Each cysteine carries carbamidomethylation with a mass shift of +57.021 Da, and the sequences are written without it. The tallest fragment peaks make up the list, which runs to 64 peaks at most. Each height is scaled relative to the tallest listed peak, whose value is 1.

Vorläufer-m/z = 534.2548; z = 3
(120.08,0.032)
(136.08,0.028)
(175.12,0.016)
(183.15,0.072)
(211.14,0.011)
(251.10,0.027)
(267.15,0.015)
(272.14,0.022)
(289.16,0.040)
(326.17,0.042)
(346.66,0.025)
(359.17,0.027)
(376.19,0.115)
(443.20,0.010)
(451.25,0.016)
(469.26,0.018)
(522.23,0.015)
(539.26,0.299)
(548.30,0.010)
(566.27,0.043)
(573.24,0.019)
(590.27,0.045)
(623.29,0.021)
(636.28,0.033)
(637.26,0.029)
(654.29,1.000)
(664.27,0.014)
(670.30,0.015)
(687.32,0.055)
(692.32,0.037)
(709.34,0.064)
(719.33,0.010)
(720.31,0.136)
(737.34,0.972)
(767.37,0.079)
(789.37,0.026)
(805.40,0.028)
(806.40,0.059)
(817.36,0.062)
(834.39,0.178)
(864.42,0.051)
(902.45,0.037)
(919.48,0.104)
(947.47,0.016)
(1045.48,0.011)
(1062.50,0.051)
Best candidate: FFRN[+0.9840]GNPIDYSGGR (prob. 99%)
Formula: C71H101N21O22 | Monoisotopic mass: 1599.7430 Da | Matched intensity: 92% | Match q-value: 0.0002 | Measured neutral mass: 1599.743 Da | Order taken from the database: F1-R3
Ions assigned: 175.12 (y1 +R), 289.16 (y3 +GG), 376.19 (y4 +S), 539.26 (y5 +Y), 654.29 (y6 +D), 767.37 (y7 +I), 864.42 (y8 +P), 451.25 (b3 +FFR), 566.27 (b4 +N[+0.9840]), 623.29 (b5 +G), 737.34 (b6 +N), 834.39 (b7 +P), 947.47 (b8 +I), 1062.50 (b9 +D), 272.14 (y3-NH3), 359.17 (y4-NH3), 522.23 (y5-NH3), 636.28 (y6-H2O), 637.26 (y6-NH3), 719.33 (b6-H2O), 720.31 (b6-NH3), 817.36 (b7-NH3), 1045.48 (b9-NH3), 267.15 (a2), 709.34 (a6), 806.40 (a7), 919.48 (a8), 183.15 (int PI-CO), 211.14 (int PI), 251.10 (int YS), 326.17 (int PID), 443.20 (int RN[+0.9840]GN), 120.08 (imm. F), 136.08 (imm. Y)

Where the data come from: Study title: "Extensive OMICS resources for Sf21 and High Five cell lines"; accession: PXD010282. Organisms in this study: Spodoptera frugiperda and Trichoplusia ni. Sample conditions: strain: High Five; material: cells; extract: tryptic peptides, high pH reversed-phase prefractionated; method: MaxQuant Andromeda peak list, HCD FTMS. The sample was digested using trypsin. Charge deconvolution was applied to those fragments whose charge was readable.